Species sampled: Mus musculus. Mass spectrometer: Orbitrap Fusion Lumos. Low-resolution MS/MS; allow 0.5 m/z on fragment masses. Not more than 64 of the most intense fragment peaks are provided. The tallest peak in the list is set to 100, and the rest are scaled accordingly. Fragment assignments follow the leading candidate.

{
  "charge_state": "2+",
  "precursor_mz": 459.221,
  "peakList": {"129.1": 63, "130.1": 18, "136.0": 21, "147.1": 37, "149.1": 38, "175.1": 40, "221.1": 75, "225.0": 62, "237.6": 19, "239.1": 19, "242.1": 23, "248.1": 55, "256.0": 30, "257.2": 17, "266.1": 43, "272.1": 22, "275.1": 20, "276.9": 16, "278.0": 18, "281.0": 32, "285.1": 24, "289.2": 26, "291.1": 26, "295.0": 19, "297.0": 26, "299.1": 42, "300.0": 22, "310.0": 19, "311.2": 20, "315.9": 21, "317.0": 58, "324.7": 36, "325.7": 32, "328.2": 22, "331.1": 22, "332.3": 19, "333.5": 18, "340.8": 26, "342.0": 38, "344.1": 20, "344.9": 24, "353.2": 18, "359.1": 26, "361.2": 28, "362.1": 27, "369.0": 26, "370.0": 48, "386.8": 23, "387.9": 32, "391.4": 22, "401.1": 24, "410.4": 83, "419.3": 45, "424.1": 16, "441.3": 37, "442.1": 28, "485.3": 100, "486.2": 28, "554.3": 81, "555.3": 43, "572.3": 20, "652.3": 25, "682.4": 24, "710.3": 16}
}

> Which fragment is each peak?
175.1 (y1), 317.0 (y3), 485.3 (y5), 652.3 (y6), 266.1 (b2), 554.3 (y6-H3PO4), 682.4 (y7-H3PO4), 248.1 (b2-H2O), 410.4 (parent-H3PO4++), 486.2 (y5 isotope)

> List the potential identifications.
HKS[+79.9663]PAAAR (confidence 99%)